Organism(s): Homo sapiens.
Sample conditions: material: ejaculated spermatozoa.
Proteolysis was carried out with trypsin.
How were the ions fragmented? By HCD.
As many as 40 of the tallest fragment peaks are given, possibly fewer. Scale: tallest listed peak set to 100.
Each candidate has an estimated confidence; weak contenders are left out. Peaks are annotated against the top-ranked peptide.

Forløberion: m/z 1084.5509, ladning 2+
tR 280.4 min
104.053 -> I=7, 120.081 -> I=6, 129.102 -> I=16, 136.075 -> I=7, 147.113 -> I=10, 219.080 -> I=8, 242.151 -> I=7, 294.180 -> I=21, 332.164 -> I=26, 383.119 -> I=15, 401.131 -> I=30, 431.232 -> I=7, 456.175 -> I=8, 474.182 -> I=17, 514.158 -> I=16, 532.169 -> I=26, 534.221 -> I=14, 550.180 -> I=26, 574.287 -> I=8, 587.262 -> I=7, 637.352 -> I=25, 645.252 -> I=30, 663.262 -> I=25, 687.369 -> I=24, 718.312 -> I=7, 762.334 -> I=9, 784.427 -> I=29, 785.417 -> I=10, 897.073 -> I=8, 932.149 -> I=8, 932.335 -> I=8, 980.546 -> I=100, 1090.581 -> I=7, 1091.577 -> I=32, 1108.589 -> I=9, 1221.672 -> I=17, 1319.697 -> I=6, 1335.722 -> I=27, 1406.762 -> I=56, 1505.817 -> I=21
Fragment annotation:
m/z 147.11: y1
m/z 294.18: y2
m/z 637.35: y5
m/z 784.43: y6
m/z 980.55: y8
m/z 1108.59: y9
m/z 1221.67: y10
m/z 1335.72: y11
m/z 1406.76: y12
m/z 1505.82: y13
m/z 550.18: b5
m/z 663.26: b6
m/z 762.33: b7
m/z 129.10: y1-H2O
m/z 1090.58: y9-H2O
m/z 1091.58: y9-NH3
m/z 401.13: b4-H2O
m/z 532.17: b5-H2O
m/z 645.25: b6-H2O
m/z 219.08: int SM
m/z 242.15: int LQ
m/z 332.16: int SML
m/z 431.23: int SMLV
m/z 574.29: int PVFTE
m/z 687.37: int PVFTEL
m/z 104.05: Imm-M
m/z 120.08: Imm-F
Candidates: {"ESDSMLVANLQPVFTELFK": 0.99}
PTMs: none
Monoisotopic mass: 2167.0871 Da
Precursor error: +0.1 ppm
Explained intensity: 82%
Backbone bonds with an ion: 11 of 18
Protein: Dynein axonemal heavy chain 10 (DNAH10, Q8IVF4)
Location: 311-329
Protein's organism: Homo sapiens